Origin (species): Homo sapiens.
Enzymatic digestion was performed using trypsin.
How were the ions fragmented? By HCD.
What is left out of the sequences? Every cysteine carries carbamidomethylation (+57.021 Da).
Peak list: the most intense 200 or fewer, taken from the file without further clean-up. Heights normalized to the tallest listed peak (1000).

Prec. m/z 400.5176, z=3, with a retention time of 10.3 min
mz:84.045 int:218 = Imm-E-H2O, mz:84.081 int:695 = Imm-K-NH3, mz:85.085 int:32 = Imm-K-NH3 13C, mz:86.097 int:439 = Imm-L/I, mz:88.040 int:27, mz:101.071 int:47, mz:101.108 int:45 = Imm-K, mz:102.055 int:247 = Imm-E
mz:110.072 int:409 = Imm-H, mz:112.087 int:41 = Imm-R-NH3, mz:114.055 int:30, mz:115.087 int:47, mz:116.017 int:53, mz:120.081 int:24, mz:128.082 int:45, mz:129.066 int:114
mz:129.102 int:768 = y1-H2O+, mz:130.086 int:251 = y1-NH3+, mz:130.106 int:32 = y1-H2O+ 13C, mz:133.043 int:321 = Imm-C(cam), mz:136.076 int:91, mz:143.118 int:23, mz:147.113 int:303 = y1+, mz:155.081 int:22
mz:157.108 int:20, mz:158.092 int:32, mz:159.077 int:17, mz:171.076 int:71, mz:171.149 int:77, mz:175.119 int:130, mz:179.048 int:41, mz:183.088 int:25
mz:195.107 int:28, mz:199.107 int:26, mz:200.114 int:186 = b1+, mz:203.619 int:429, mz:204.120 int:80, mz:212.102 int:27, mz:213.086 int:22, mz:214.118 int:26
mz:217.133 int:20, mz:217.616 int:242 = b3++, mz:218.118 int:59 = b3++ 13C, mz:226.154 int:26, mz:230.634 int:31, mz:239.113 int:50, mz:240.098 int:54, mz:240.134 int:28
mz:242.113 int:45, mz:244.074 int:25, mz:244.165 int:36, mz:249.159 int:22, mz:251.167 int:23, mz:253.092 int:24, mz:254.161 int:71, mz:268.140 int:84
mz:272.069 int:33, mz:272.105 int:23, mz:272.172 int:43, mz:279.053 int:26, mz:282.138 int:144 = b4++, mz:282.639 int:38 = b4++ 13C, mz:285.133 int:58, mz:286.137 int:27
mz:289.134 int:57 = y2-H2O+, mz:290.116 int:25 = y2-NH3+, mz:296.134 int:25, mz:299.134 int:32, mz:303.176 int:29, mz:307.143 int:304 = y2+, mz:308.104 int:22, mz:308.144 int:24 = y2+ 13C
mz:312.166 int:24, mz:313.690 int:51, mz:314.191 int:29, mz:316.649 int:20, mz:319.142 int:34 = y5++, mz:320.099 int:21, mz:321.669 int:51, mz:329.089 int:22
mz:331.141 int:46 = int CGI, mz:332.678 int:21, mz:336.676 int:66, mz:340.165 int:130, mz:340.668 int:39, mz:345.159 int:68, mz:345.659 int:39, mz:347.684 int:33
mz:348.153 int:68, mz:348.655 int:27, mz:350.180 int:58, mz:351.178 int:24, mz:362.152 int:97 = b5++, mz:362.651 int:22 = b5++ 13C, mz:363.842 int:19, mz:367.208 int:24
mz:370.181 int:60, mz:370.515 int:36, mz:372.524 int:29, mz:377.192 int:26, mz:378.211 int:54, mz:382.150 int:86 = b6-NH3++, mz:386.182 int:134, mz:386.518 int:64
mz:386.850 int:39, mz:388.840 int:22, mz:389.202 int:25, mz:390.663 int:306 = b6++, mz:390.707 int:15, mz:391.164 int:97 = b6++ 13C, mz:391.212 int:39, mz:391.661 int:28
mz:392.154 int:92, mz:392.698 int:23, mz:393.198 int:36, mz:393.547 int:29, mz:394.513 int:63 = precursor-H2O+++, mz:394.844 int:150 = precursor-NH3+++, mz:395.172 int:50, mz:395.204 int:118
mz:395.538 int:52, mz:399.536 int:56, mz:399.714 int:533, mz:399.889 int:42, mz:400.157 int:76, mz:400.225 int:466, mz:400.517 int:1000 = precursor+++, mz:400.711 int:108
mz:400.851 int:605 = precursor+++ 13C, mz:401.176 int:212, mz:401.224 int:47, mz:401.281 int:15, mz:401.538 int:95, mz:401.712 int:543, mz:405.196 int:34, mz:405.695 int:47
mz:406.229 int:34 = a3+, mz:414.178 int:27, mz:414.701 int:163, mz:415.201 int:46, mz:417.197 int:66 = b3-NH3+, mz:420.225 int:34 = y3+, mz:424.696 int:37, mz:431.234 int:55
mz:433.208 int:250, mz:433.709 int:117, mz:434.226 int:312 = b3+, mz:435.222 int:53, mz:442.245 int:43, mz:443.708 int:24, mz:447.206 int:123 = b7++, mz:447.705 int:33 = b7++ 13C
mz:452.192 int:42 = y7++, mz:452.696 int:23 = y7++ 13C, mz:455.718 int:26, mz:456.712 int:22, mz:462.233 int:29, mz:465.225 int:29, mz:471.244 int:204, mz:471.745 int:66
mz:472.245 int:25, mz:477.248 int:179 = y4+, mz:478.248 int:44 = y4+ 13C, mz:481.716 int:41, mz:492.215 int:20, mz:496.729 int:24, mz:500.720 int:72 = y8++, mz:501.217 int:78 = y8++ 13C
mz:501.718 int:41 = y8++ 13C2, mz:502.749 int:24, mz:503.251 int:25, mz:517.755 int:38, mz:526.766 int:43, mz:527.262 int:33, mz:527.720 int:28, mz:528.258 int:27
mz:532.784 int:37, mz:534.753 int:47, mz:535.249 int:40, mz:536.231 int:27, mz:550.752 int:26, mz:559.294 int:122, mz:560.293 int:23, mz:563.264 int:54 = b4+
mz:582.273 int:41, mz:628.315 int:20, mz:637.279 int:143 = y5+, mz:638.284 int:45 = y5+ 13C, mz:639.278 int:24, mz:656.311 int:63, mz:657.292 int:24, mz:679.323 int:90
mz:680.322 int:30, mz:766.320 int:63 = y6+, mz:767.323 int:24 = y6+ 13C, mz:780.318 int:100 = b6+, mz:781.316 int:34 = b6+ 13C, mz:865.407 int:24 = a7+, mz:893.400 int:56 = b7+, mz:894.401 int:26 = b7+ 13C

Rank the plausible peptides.
[Carbamyl]-RPHECGICK - almost certain

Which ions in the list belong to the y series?
y1, y2, y3, y4, y5, y6, y7 and y8.

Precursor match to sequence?
From the calculated m/z, 400.5185, an error of -2.1 ppm follows.

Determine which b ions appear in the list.
b1, b3, b4, b5, b6 and b7.

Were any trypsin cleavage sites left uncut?
Zero.